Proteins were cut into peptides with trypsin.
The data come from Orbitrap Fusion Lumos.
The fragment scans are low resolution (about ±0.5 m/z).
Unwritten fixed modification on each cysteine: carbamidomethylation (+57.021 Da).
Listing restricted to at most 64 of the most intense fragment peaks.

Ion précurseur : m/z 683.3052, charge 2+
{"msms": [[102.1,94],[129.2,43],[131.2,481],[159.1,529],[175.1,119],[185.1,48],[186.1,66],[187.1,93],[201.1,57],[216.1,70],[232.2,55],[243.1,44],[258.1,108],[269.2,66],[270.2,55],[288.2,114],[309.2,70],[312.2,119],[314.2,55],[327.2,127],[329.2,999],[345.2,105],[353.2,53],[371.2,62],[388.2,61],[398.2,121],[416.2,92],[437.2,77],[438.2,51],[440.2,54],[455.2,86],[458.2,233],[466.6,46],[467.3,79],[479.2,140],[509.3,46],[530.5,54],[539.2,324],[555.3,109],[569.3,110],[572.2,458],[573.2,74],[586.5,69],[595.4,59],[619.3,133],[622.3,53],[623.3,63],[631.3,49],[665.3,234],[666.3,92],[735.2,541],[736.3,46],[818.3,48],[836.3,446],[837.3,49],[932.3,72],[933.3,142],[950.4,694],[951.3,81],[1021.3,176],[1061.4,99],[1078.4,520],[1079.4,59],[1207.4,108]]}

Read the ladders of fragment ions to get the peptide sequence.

The precursor at m/z 683.3052, charge 2+, has a neutral mass of 1364.596 Da.

The y series is read from the C-terminus and starts from water plus a proton (19.018):
y1 175.1: +156.1 = R
y2 232.2: +57.1 = G
y3 329.2: +97.0 = P
y4 458.2: +129.0 = E
y5 572.2: +114.0 = N
y6 735.2: +163.0 = Y
y7 836.3: +101.1 = T
y8 950.4: +114.1 = N
y9 1021.3: +70.9 = A
y10 1078.4: +57.1 = G
y11 1207.4: +129.0 = E
Gap from the last y ion to MH+: 158.2 = a gap that fits A + S, or G + T (order open)

From a start of one proton (1.007), the b ions read from the N-terminal end:
b2 159.1: +158.1 = a gap that fits A + S, or G + T (order open)
b3 288.2: +129.1 = E
b4 345.2: +57.0 = G
b5 416.2: +71.0 = A
b7 631.3: +215.1 = a gap that fits K/Q + S, or N + T (order open)

These steps get as far as (158.1 Da)EGANTYNEPGR, leaving the gaps open.

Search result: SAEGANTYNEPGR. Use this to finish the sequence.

158.1 Da is SA, whose residues add up to 158.069.
Total: 1364.596 Da calculated, 1364.596 Da from the precursor.

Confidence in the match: confident, 99%
Fragment ions: 131.2 [a2+], 159.1 [b2+], 175.1 [y1+], 232.2 [y2+], 288.2 [b3+], 312.2 [y3-NH3+], 327.2 [b4-H2O+], 329.2 [y3+], 345.2 [b4+], 388.2 [a5+], 398.2 [b5-H2O+], 416.2 [b5+], 440.2 [y4-H2O+], 458.2 [y4+], 555.3 [y5-NH3+], 572.2 [y5+], 573.2 [y5+ 13C], 631.3 [b7+], 735.2 [y6+], 736.3 [y6+ 13C], 818.3 [y7-H2O+], 836.3 [y7+], 837.3 [y7+ 13C], 932.3 [y8-H2O+], 933.3 [y8-NH3+], 950.4 [y8+], 951.3 [y8+ 13C], 1021.3 [y9+], 1061.4 [y10-NH3+], 1078.4 [y10+], 1079.4 [y10+ 13C], 1207.4 [y11+]